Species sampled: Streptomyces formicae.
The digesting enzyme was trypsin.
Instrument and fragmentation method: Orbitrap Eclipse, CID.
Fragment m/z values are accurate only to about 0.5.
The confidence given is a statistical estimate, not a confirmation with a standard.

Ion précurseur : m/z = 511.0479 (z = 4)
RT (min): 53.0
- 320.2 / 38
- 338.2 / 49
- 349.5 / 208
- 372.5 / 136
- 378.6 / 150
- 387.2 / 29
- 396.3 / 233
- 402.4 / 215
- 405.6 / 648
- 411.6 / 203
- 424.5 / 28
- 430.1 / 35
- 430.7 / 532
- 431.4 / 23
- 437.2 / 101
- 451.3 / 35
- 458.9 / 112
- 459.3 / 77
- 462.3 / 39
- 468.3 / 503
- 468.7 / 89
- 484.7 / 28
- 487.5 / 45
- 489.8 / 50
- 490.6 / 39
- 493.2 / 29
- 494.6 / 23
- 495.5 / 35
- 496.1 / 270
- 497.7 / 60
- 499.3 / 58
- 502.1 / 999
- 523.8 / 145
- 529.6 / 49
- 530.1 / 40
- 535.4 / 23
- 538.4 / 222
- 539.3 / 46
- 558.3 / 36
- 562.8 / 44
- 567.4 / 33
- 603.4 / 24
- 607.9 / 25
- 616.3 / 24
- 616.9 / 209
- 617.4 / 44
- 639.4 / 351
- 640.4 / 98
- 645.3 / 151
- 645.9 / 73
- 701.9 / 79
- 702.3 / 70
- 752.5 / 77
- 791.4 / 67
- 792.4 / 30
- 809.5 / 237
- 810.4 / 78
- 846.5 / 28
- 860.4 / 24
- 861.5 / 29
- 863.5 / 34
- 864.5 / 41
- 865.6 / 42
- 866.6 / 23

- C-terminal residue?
  Arginine (R)

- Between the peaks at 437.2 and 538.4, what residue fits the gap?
  Gap of 101.2 observed, consistent with residue mass 101.0 for threonine (T).

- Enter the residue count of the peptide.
  A total of 13 residues.

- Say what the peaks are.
  - y2, 338.2
- y3, 437.2
- y4, 538.4
- y5, 639.4
- y7, 809.5
- y7++, 405.6
- b4++, 523.8
- b6++, 616.9
- b6+++, 411.6
- b7++, 645.3
- b7+++, 430.7
- b8+++, 468.3
- b9+++, 502.1
- y7-H2O++, 396.3
- y4 isotope, 539.3
- y5 isotope, 640.4
- y7 isotope, 810.4

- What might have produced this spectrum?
  [TMTpro]-HK[TMTpro]GDSVGLTTVYR [very strong, 99%]

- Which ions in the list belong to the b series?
  b4, b6, b7, b8 and b9.

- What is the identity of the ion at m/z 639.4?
  The ion at m/z 639.4 is y5, corresponding to the last 5 residues (TTVYR), charge 1+.